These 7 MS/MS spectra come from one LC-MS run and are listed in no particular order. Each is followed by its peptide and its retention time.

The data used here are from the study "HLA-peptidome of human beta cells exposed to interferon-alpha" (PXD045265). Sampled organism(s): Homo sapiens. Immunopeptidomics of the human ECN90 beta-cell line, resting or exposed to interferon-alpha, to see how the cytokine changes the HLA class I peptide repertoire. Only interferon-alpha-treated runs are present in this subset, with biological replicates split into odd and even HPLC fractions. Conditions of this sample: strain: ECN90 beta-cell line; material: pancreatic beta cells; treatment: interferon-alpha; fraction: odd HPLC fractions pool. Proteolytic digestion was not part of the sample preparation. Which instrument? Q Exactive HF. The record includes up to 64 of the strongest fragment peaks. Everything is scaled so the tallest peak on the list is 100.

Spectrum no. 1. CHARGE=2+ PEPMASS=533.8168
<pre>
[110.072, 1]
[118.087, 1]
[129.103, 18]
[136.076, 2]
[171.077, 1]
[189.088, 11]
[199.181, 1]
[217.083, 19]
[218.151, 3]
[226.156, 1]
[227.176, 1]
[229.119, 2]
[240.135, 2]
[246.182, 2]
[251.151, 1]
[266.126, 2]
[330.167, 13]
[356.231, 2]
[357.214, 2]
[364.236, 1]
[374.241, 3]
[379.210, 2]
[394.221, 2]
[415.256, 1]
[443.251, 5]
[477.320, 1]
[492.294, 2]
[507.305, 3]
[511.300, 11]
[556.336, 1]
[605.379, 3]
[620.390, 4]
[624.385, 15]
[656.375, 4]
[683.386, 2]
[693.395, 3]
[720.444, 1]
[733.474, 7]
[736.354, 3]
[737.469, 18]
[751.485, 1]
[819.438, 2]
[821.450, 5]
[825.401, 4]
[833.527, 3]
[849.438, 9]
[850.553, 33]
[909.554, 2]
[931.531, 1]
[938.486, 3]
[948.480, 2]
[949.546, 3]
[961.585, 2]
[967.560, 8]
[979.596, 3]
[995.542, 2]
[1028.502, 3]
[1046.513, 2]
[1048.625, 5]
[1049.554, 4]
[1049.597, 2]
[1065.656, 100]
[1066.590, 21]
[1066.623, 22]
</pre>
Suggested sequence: SELLLHQKV
Certainty: near certain
Runners-up: n/a
Peaks accounted for:
<pre>
[110.072, 1] <immonium H>
[118.087, 1] <y1+>
[129.103, 18] <none>
[136.076, 2] <none>
[171.077, 1] <none>
[189.088, 11] <a2+>
[199.181, 1] <none>
[217.083, 19] <b2+>
[218.151, 3] <none>
[226.156, 1] <none>
[227.176, 1] <none>
[229.119, 2] <none>
[240.135, 2] <none>
[246.182, 2] <y2+>
[251.151, 1] <none>
[266.126, 2] <none>
[330.167, 13] <b3+>
[356.231, 2] <y3-H2O+>
[357.214, 2] <y3-NH3+>
[364.236, 1] <internal LLH>
[374.241, 3] <y3+>
[379.210, 2] <internal LHQ>
[394.221, 2] <internal HQK>
[415.256, 1] <a4+>
[443.251, 5] <b4+>
[477.320, 1] <internal LLLH>
[492.294, 2] <internal LLHQ>
[507.305, 3] <internal LHQK>
[511.300, 11] <y4+>
[556.336, 1] <b5+>
[605.379, 3] <none>
[620.390, 4] <none>
[624.385, 15] <y5+>
[656.375, 4] <none>
[683.386, 2] <none>
[693.395, 3] <b6+>
[720.444, 1] <y6-NH3+>
[733.474, 7] <none>
[736.354, 3] <none>
[737.469, 18] <y6+>
[751.485, 1] <none>
[819.438, 2] <none>
[821.450, 5] <b7+>
[825.401, 4] <none>
[833.527, 3] <y7-NH3+>
[849.438, 9] <none>
[850.553, 33] <y7+>
[909.554, 2] <none>
[931.531, 1] <b8-H2O+>
[938.486, 3] <none>
[948.480, 2] <none>
[949.546, 3] <b8+>
[961.585, 2] <y8-H2O+>
[967.560, 8] <none>
[979.596, 3] <y8+>
[995.542, 2] <none>
[1028.502, 3] <none>
[1046.513, 2] <none>
[1048.625, 5] <none>
[1049.554, 4] <none>
[1049.597, 2] <none>
[1065.656, 100] <none>
[1066.590, 21] <none>
[1066.623, 22] <parent+>
</pre>
Elution time: 39.2 minutes

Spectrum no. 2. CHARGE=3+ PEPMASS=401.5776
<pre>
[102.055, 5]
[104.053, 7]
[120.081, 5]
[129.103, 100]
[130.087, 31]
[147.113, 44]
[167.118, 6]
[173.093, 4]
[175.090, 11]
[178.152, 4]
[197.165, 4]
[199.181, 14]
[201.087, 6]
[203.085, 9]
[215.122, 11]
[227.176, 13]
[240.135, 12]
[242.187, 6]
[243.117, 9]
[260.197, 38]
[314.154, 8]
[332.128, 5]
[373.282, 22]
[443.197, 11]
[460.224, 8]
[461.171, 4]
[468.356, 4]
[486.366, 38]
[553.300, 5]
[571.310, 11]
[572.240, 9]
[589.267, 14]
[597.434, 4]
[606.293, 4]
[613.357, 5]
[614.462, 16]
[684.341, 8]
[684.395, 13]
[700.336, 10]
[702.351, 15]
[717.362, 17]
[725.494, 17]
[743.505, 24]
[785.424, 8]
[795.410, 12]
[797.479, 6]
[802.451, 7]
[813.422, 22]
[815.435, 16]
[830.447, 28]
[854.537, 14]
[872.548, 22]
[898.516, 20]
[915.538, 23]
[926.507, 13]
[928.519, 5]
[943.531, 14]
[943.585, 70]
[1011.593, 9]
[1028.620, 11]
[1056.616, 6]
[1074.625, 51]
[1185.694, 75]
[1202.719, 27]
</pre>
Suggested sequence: KMAEEKLILK
Certainty: near certain
Runners-up: n/a
Peaks accounted for:
<pre>
[102.055, 5] <immonium E>
[104.053, 7] <immonium M>
[120.081, 5] <none>
[129.103, 100] <y1-H2O+>
[130.087, 31] <y1-NH3+>
[147.113, 44] <y1+>
[167.118, 6] <none>
[173.093, 4] <internal AE-CO>
[175.090, 11] <internal MA-CO>
[178.152, 4] <none>
[197.165, 4] <none>
[199.181, 14] <internal LI-CO>
[201.087, 6] <internal AE>
[203.085, 9] <internal MA>
[215.122, 11] <none>
[227.176, 13] <internal LI>
[240.135, 12] <none>
[242.187, 6] <y2-H2O+>
[243.117, 9] <b2-NH3+>
[260.197, 38] <y2+>
[314.154, 8] <b3-NH3+>
[332.128, 5] <internal MAE>
[373.282, 22] <y3+>
[443.197, 11] <b4-NH3+>
[460.224, 8] <b4+>
[461.171, 4] <internal MAEE>
[468.356, 4] <y4-H2O+>
[486.366, 38] <y4+>
[553.300, 5] <none>
[571.310, 11] <none>
[572.240, 9] <b5-NH3+>
[589.267, 14] <b5+>
[597.434, 4] <y5-NH3+>
[606.293, 4] <none>
[613.357, 5] <none>
[614.462, 16] <y5+>
[684.341, 8] <none>
[684.395, 13] <none>
[700.336, 10] <b6-NH3+>
[702.351, 15] <none>
[717.362, 17] <b6+>
[725.494, 17] <y6-H2O+>
[743.505, 24] <y6+>
[785.424, 8] <none>
[795.410, 12] <none>
[797.479, 6] <none>
[802.451, 7] <a7+>
[813.422, 22] <b7-NH3+>
[815.435, 16] <none>
[830.447, 28] <b7+>
[854.537, 14] <y7-H2O+>
[872.548, 22] <y7+>
[898.516, 20] <none>
[915.538, 23] <a8+>
[926.507, 13] <b8-NH3+>
[928.519, 5] <none>
[943.531, 14] <b8+>
[943.585, 70] <y8+>
[1011.593, 9] <none>
[1028.620, 11] <a9+>
[1056.616, 6] <b9+>
[1074.625, 51] <y9+>
[1185.694, 75] <none>
[1202.719, 27] <parent+>
</pre>
Elution time: 34.9 minutes

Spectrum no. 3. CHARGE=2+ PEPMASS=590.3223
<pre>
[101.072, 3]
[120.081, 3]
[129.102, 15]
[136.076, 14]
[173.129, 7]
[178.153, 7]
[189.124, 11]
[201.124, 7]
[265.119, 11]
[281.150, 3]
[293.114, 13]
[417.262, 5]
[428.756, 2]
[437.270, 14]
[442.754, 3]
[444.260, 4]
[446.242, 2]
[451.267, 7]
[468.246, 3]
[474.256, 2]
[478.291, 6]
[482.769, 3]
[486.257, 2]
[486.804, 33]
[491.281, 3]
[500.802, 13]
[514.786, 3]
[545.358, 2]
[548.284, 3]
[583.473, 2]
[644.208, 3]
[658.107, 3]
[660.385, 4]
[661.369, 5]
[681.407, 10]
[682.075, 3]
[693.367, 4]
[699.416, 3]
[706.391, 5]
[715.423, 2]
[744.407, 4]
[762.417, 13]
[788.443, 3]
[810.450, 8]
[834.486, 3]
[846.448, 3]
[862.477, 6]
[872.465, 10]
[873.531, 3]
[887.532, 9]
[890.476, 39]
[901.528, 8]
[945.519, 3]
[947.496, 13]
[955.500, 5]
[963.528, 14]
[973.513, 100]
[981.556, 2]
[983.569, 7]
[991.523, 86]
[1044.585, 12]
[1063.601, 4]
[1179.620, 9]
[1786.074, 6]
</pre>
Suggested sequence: YEVRLTQTVA
Certainty: near certain
Runners-up: n/a
Peaks accounted for:
<pre>
[101.072, 3] <immonium Q>
[120.081, 3] <none>
[129.102, 15] <none>
[136.076, 14] <immonium Y>
[173.129, 7] <internal TV-CO>
[178.153, 7] <none>
[189.124, 11] <y2+>
[201.124, 7] <internal TV>
[265.119, 11] <a2+>
[281.150, 3] <none>
[293.114, 13] <b2+>
[417.262, 5] <none>
[428.756, 2] <none>
[437.270, 14] <none>
[442.754, 3] <none>
[444.260, 4] <none>
[446.242, 2] <none>
[451.267, 7] <none>
[468.246, 3] <none>
[474.256, 2] <none>
[478.291, 6] <none>
[482.769, 3] <none>
[486.257, 2] <none>
[486.804, 33] <none>
[491.281, 3] <none>
[500.802, 13] <none>
[514.786, 3] <none>
[545.358, 2] <none>
[548.284, 3] <b4+>
[583.473, 2] <none>
[644.208, 3] <none>
[658.107, 3] <none>
[660.385, 4] <none>
[661.369, 5] <b5+>
[681.407, 10] <none>
[682.075, 3] <none>
[693.367, 4] <none>
[699.416, 3] <none>
[706.391, 5] <none>
[715.423, 2] <none>
[744.407, 4] <b6-H2O+>
[762.417, 13] <b6+>
[788.443, 3] <none>
[810.450, 8] <none>
[834.486, 3] <none>
[846.448, 3] <none>
[862.477, 6] <a7+>
[872.465, 10] <b7-H2O+>
[873.531, 3] <none>
[887.532, 9] <y8+>
[890.476, 39] <b7+>
[901.528, 8] <none>
[945.519, 3] <none>
[947.496, 13] <none>
[955.500, 5] <none>
[963.528, 14] <a8+>
[973.513, 100] <b8-H2O+>
[981.556, 2] <none>
[983.569, 7] <none>
[991.523, 86] <b8+>
[1044.585, 12] <none>
[1063.601, 4] <none>
[1179.620, 9] <none>
[1786.074, 6] <none>
</pre>
Elution time: 51.4 minutes

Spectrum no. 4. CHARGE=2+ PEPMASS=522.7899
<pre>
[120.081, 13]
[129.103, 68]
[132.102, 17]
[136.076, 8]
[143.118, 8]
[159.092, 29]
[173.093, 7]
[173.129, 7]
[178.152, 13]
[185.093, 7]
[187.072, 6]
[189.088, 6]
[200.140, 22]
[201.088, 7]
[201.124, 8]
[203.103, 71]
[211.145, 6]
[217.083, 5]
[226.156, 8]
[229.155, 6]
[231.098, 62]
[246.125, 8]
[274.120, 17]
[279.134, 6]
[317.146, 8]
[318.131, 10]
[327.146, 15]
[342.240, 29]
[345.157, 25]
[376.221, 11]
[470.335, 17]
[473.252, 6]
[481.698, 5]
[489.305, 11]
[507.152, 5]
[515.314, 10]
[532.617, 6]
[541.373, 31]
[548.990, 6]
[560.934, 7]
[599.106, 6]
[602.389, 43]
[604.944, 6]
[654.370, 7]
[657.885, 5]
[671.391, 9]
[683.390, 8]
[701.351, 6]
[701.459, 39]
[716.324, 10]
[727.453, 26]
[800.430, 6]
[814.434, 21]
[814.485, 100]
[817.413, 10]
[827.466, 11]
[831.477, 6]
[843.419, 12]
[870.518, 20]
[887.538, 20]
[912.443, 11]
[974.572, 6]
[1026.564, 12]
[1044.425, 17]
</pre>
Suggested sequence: TESWAKPLI
Certainty: near certain
Runners-up: n/a
Peaks accounted for:
<pre>
[120.081, 13] <none>
[129.103, 68] <none>
[132.102, 17] <y1+>
[136.076, 8] <none>
[143.118, 8] <none>
[159.092, 29] <immonium W>
[173.093, 7] <none>
[173.129, 7] <none>
[178.152, 13] <none>
[185.093, 7] <none>
[187.072, 6] <none>
[189.088, 6] <none>
[200.140, 22] <none>
[201.088, 7] <none>
[201.124, 8] <none>
[203.103, 71] <a2+>
[211.145, 6] <none>
[217.083, 5] <none>
[226.156, 8] <none>
[229.155, 6] <none>
[231.098, 62] <b2+>
[246.125, 8] <none>
[274.120, 17] <none>
[279.134, 6] <none>
[317.146, 8] <none>
[318.131, 10] <b3+>
[327.146, 15] <internal SWA-H2O>
[342.240, 29] <y3+>
[345.157, 25] <internal SWA>
[376.221, 11] <none>
[470.335, 17] <y4+>
[473.252, 6] <internal SWAK>
[481.698, 5] <none>
[489.305, 11] <none>
[507.152, 5] <none>
[515.314, 10] <none>
[532.617, 6] <none>
[541.373, 31] <y5+>
[548.990, 6] <none>
[560.934, 7] <none>
[599.106, 6] <none>
[602.389, 43] <none>
[604.944, 6] <none>
[654.370, 7] <none>
[657.885, 5] <none>
[671.391, 9] <none>
[683.390, 8] <none>
[701.351, 6] <none>
[701.459, 39] <none>
[716.324, 10] <none>
[727.453, 26] <y6+>
[800.430, 6] <none>
[814.434, 21] <none>
[814.485, 100] <y7+>
[817.413, 10] <none>
[827.466, 11] <none>
[831.477, 6] <none>
[843.419, 12] <none>
[870.518, 20] <none>
[887.538, 20] <none>
[912.443, 11] <none>
[974.572, 6] <none>
[1026.564, 12] <none>
[1044.425, 17] <none>
</pre>
Elution time: 60.0 minutes

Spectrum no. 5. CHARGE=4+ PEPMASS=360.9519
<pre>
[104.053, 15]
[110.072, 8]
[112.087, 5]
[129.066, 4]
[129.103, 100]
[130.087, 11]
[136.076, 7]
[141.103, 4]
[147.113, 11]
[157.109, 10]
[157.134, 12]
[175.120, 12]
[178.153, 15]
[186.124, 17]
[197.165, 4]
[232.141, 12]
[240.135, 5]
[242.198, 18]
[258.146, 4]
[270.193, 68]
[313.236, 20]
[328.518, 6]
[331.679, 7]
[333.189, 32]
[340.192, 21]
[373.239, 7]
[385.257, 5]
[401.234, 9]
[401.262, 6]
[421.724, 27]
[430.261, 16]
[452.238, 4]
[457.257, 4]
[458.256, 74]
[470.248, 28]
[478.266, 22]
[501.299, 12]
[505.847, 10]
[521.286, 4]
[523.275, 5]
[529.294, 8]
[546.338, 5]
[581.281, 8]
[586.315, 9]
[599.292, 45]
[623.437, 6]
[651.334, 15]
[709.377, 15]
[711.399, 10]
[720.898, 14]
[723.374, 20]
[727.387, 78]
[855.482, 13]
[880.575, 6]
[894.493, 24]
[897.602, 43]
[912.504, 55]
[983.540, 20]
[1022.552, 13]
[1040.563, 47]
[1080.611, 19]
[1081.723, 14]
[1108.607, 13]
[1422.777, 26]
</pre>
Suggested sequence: RLMGAGKKEHTGR
Certainty: near certain
Runners-up: n/a
Peaks accounted for:
<pre>
[104.053, 15] <immonium M>
[110.072, 8] <immonium H>
[112.087, 5] <immonium R-NH3>
[129.066, 4] <internal GA>
[129.103, 100] <none>
[130.087, 11] <none>
[136.076, 7] <none>
[141.103, 4] <none>
[147.113, 11] <none>
[157.109, 10] <y1-H2O+>
[157.134, 12] <none>
[175.120, 12] <y1+>
[178.153, 15] <none>
[186.124, 17] <internal GK>
[197.165, 4] <none>
[232.141, 12] <y2+>
[240.135, 5] <internal KE-H2O>
[242.198, 18] <a2+>
[258.146, 4] <internal KE>
[270.193, 68] <b2+>
[313.236, 20] <none>
[328.518, 6] <y9+++>
[331.679, 7] <none>
[333.189, 32] <y3+>
[340.192, 21] <none>
[373.239, 7] <a3+>
[385.257, 5] <internal AGKK>
[401.234, 9] <b3+>
[401.262, 6] <none>
[421.724, 27] <none>
[430.261, 16] <a4+>
[452.238, 4] <y4-H2O+>
[457.257, 4] <none>
[458.256, 74] <b4+>
[470.248, 28] <y4+>
[478.266, 22] <none>
[501.299, 12] <a5+>
[505.847, 10] <none>
[521.286, 4] <none>
[523.275, 5] <none>
[529.294, 8] <b5+>
[546.338, 5] <none>
[581.281, 8] <y5-H2O+>
[586.315, 9] <b6+>
[599.292, 45] <y5+>
[623.437, 6] <none>
[651.334, 15] <none>
[709.377, 15] <y6-H2O+>
[711.399, 10] <none>
[720.898, 14] <parent++>
[723.374, 20] <none>
[727.387, 78] <y6+>
[855.482, 13] <y7+>
[880.575, 6] <none>
[894.493, 24] <y8-H2O+>
[897.602, 43] <none>
[912.504, 55] <y8+>
[983.540, 20] <y9+>
[1022.552, 13] <y10-H2O+>
[1040.563, 47] <y10+>
[1080.611, 19] <a10+>
[1081.723, 14] <none>
[1108.607, 13] <b10+>
[1422.777, 26] <none>
</pre>
Elution time: 21.0 minutes

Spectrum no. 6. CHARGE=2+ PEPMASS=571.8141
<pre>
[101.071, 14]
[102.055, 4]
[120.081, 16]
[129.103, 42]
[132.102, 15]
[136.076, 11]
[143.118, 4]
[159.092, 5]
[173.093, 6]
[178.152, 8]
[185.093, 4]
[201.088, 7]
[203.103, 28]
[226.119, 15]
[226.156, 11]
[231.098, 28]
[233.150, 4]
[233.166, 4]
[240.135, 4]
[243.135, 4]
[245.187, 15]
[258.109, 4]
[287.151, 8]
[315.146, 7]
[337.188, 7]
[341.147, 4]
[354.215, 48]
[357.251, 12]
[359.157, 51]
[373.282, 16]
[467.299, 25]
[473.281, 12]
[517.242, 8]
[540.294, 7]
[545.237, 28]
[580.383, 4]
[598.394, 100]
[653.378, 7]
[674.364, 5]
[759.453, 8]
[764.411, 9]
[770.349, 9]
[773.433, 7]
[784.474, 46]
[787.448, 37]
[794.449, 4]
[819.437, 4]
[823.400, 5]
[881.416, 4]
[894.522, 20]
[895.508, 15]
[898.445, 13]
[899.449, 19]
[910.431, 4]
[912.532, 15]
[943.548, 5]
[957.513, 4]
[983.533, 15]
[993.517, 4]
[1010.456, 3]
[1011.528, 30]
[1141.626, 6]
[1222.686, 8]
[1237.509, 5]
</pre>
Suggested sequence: TEQWPQKLI
Certainty: near certain
Runners-up: n/a
Peaks accounted for:
<pre>
[101.071, 14] <immonium Q>
[102.055, 4] <immonium E>
[120.081, 16] <none>
[129.103, 42] <none>
[132.102, 15] <y1+>
[136.076, 11] <none>
[143.118, 4] <none>
[159.092, 5] <immonium W>
[173.093, 6] <none>
[178.152, 8] <none>
[185.093, 4] <none>
[201.088, 7] <none>
[203.103, 28] <a2+>
[226.119, 15] <internal PQ>
[226.156, 11] <none>
[231.098, 28] <b2+>
[233.150, 4] <none>
[233.166, 4] <none>
[240.135, 4] <none>
[243.135, 4] <none>
[245.187, 15] <y2+>
[258.109, 4] <internal EQ>
[287.151, 8] <internal QW-CO>
[315.146, 7] <internal QW>
[337.188, 7] <none>
[341.147, 4] <b3-H2O+>
[354.215, 48] <internal PQK>
[357.251, 12] <none>
[359.157, 51] <b3+>
[373.282, 16] <y3+>
[467.299, 25] <internal PQKL>
[473.281, 12] <none>
[517.242, 8] <a4+>
[540.294, 7] <internal WPQK>
[545.237, 28] <b4+>
[580.383, 4] <none>
[598.394, 100] <y5+>
[653.378, 7] <none>
[674.364, 5] <none>
[759.453, 8] <none>
[764.411, 9] <none>
[770.349, 9] <b6+>
[773.433, 7] <none>
[784.474, 46] <y6+>
[787.448, 37] <none>
[794.449, 4] <none>
[819.437, 4] <none>
[823.400, 5] <none>
[881.416, 4] <b7-NH3+>
[894.522, 20] <none>
[895.508, 15] <y7-NH3+>
[898.445, 13] <b7+>
[899.449, 19] <none>
[910.431, 4] <none>
[912.532, 15] <y7+>
[943.548, 5] <none>
[957.513, 4] <none>
[983.533, 15] <a8+>
[993.517, 4] <b8-H2O+>
[1010.456, 3] <none>
[1011.528, 30] <b8+>
[1141.626, 6] <none>
[1222.686, 8] <none>
[1237.509, 5] <none>
</pre>
Elution time: 60.6 minutes

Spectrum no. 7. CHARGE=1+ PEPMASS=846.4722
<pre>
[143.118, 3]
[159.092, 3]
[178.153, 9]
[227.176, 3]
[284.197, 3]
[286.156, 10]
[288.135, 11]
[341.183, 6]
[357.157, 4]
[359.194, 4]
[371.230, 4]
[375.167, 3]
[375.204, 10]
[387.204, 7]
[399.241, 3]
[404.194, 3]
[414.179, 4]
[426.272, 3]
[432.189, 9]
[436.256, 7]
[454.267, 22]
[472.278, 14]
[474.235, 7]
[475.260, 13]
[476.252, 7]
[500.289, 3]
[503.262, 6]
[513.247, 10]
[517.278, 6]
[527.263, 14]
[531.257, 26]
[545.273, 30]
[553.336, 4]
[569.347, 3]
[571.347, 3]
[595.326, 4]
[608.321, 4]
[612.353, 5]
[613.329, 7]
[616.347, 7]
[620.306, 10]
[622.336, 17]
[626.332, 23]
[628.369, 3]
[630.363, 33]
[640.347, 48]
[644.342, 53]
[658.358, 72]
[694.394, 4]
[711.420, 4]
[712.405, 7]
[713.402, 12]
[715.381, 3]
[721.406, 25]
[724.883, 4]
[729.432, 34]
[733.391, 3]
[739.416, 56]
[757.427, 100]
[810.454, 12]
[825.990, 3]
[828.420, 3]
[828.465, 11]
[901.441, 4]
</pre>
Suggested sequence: ILGSTWVA
Certainty: near certain
Runners-up: n/a
Peaks accounted for:
<pre>
[143.118, 3] <none>
[159.092, 3] <immonium W>
[178.153, 9] <none>
[227.176, 3] <b2+>
[284.197, 3] <b3+>
[286.156, 10] <internal WV>
[288.135, 11] <internal TW>
[341.183, 6] <none>
[357.157, 4] <internal STW-H2O>
[359.194, 4] <internal LGST>
[371.230, 4] <b4+>
[375.167, 3] <internal STW>
[375.204, 10] <y3+>
[387.204, 7] <internal TWV>
[399.241, 3] <none>
[404.194, 3] <none>
[414.179, 4] <none>
[426.272, 3] <none>
[432.189, 9] <internal GSTW>
[436.256, 7] <none>
[454.267, 22] <b5-H2O+>
[472.278, 14] <b5+>
[474.235, 7] <internal STWV>
[475.260, 13] <none>
[476.252, 7] <y4+>
[500.289, 3] <none>
[503.262, 6] <none>
[513.247, 10] <none>
[517.278, 6] <none>
[527.263, 14] <none>
[531.257, 26] <none>
[545.273, 30] <y5-H2O+>
[553.336, 4] <none>
[569.347, 3] <none>
[571.347, 3] <none>
[595.326, 4] <none>
[608.321, 4] <none>
[612.353, 5] <none>
[613.329, 7] <none>
[616.347, 7] <none>
[620.306, 10] <y6+>
[622.336, 17] <none>
[626.332, 23] <none>
[628.369, 3] <none>
[630.363, 33] <a6+>
[640.347, 48] <b6-H2O+>
[644.342, 53] <none>
[658.358, 72] <b6+>
[694.394, 4] <none>
[711.420, 4] <none>
[712.405, 7] <none>
[713.402, 12] <none>
[715.381, 3] <y7-H2O+>
[721.406, 25] <none>
[724.883, 4] <none>
[729.432, 34] <a7+>
[733.391, 3] <y7+>
[739.416, 56] <b7-H2O+>
[757.427, 100] <b7+>
[810.454, 12] <none>
[825.990, 3] <none>
[828.420, 3] <none>
[828.465, 11] <parent-H2O+>
[901.441, 4] <none>
</pre>
Elution time: 72.9 minutes